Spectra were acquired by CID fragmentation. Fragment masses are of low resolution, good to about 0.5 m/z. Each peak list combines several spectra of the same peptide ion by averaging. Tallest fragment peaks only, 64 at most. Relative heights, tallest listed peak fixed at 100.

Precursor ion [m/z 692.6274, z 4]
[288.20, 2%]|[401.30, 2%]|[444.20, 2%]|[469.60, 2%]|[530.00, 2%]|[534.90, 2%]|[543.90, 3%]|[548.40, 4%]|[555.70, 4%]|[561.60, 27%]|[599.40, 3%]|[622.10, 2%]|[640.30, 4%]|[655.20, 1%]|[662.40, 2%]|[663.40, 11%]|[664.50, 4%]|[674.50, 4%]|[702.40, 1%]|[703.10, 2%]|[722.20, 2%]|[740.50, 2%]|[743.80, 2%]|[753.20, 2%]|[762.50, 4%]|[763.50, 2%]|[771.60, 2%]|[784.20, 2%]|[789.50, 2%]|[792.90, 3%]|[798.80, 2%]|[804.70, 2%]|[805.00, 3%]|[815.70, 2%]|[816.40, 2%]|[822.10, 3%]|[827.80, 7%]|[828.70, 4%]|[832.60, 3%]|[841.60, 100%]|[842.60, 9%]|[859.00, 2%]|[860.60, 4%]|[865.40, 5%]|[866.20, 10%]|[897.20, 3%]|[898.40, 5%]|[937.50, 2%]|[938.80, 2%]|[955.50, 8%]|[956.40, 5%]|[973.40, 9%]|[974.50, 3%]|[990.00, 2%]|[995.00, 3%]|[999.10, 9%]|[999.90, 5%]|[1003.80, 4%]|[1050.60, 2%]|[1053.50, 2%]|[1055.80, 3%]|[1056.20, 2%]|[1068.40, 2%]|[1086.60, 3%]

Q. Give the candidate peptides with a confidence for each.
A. ATIASTLLSDIPVEQHESLVDFIIR, probability 0.99

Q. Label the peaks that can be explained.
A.
288.20  y2
401.30  y3
548.40  y4
663.40  y5
762.50  y6
792.90  y13++
841.60  y14++
561.60  y14+++
999.10  y17++
1055.80  y18++
866.20  y23+++
771.60  b8
973.40  b10
1086.60  b11
1003.80  b19++
664.50  y5 isotope
763.50  y6 isotope
974.50  b10 isotope

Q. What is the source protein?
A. Probable ATP-citrate synthase subunit 2 (SPAC22A12.16, O13907), residues 193 to 217.

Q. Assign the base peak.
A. m/z 841.60 corresponds to y14++, i.e. the last 14 residues (PVEQHESLVDFIIR), charge 2+.

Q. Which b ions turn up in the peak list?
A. b8, b10, b11 and b19.